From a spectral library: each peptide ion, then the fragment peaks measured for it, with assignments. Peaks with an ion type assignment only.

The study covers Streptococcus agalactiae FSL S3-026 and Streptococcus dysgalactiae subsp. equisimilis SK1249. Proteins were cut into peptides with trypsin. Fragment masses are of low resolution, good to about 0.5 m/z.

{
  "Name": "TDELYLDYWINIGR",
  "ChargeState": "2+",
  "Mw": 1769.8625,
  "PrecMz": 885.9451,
  "peak_list": {"345.19": [12, "y3"], "459.25": [100, "y4"], "460.23": [27, "y4 M+1"], "572.37": [51, "y5"], "573.32": [19, "y5 M+1"], "604.18": [8, "b5-H2O"], "622.28": [20, "b5"], "623.25": [10, "b5 M+1"], "717.34": [10, "b6-H2O"], "735.38": [30, "b6"], "736.42": [14, "b6 M+1"], "758.43": [56, "y6"], "759.45": [24, "y6 M+1"], "778.08": [9, "y12++"], "850.37": [31, "b7"], "851.40": [12, "b7 M+1"], "921.49": [29, "y7"], "922.54": [21, "y7 M+1"], "995.34": [10, "b8-H2O"], "1013.40": [31, "b8"], "1014.43": [15, "b8 M+1"], "1036.53": [51, "y8"], "1037.53": [34, "y8 M+1"], "1149.59": [47, "y9"], "1150.65": [33, "y9 M+1"], "1199.47": [37, "b9"], "1200.48": [21, "b9 M+1"], "1294.55": [8, "b10-H2O"], "1312.60": [93, "y10 or b10"], "1426.65": [18, "b11"], "1427.68": [12, "b11 M+1"], "1539.68": [51, "b12"], "1540.68": [32, "b12 M+1"], "1596.81": [9, "b13"], "1597.74": [7, "b13 M+1"]}
}
Match confidence: confident, 99%

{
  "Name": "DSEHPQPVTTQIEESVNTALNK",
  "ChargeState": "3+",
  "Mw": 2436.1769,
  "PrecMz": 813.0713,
  "peak_list": {"660.21": [36, "y6"], "667.53": [23, "b12++"], "796.55": [100, "b14++"], "840.05": [18, "b15++"], "846.53": [20, "y8"], "889.61": [24, "b16++"], "946.65": [25, "b17++"], "975.40": [14, "y9"], "1032.70": [21, "b19++"], "1089.21": [43, "b20++"], "1146.33": [23, "b21++"]}
}
Match confidence: confident, 99%

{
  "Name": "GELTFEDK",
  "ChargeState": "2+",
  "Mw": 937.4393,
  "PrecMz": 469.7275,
  "peak_list": {"159.02": [4, "a2"], "187.00": [16, "b2"], "262.10": [4, "y2"], "272.16": [3, "a3"], "300.11": [16, "b3"], "391.15": [4, "y3"], "401.16": [11, "b4"], "402.20": [2, "b4 M+1"], "460.83": [100, "precursor-H2O++"], "538.25": [15, "y4"], "539.32": [4, "y4 M+1"], "548.28": [2, "b5"], "639.32": [37, "y5"], "640.30": [14, "y5 M+1"], "677.28": [4, "b6"], "752.39": [57, "y6"], "753.38": [24, "y6 M+1"], "792.30": [2, "b7"], "793.37": [1, "b7 M+1"]}
}
Match confidence: confident, 99%

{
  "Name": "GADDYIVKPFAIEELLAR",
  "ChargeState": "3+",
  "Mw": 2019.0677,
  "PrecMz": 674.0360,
  "peak_list": {"246.21": [20, "y2"], "359.24": [34, "y3 or b4"], "472.38": [18, "y4"], "522.30": [19, "b5 or y9-H2O++"], "580.04": [45, "y10++"], "601.37": [32, "y5"], "602.55": [15, "y5 M+1"], "635.16": [36, "b6"], "636.35": [16, "b6 M+1"], "644.10": [54, "y11++"], "646.00": [36, "b12++"], "693.65": [64, "y12++"], "710.39": [30, "b13++"], "730.46": [33, "y6"], "731.48": [13, "y6 M+1"], "734.44": [29, "b7"], "735.40": [15, "b7 M+1"], "750.15": [62, "y13++"], "775.06": [30, "b14++"], "831.73": [71, "y14++ or b15++"], "862.30": [30, "b8"], "888.28": [100, "b16++"], "923.73": [28, "b17++"], "946.82": [11, "y16++"]}
}
Match confidence: fairly confident, 90%